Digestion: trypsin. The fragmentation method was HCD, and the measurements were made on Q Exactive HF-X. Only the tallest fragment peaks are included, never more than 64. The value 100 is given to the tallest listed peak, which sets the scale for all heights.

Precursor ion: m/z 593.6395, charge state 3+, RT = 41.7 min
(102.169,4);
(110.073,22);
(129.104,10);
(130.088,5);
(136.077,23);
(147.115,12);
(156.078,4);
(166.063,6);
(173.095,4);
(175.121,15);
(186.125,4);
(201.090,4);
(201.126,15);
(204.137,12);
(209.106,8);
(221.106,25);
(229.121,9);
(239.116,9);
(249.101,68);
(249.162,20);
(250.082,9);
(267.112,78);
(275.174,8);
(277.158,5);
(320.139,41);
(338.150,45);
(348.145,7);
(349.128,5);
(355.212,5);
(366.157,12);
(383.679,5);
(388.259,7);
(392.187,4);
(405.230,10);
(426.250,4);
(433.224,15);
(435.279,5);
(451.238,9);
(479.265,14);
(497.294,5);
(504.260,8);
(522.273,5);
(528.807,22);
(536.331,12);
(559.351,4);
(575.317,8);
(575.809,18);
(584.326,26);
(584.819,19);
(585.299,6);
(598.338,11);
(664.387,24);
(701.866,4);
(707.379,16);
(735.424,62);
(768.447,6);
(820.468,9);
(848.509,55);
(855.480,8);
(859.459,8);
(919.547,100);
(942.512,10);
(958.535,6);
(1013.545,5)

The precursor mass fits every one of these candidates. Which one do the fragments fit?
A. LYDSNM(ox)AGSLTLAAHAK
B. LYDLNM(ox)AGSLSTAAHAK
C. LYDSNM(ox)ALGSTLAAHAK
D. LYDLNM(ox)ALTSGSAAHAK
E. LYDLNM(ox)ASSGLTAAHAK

The answer is E, LYDLNM(ox)ASSGLTAAHAK. Tally of matched b and y ions: 5 for A, 8 for B, 6 for C, 8 for D and 10 for E.

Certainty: 0.99
Matched peaks: y1 147.12, y3 355.21, y4 426.25, y5 497.29, y6 598.34, y8 768.45, y9 855.48, y10 942.51, y11 1013.55, b2 277.16, b3 392.19, y1-H2O 129.10, y1-NH3 130.09, y2-NH3 201.13, a2 249.16, imm(H) 110.07, imm(Y) 136.08
Probably mixed in: EHALAQTFLR (2+), giving y1 175.12, b2 267.11, b3 338.15, y3 435.28, b4 451.24, b5 522.27, y5 664.39, y6 735.42, y7 848.51, y8 919.55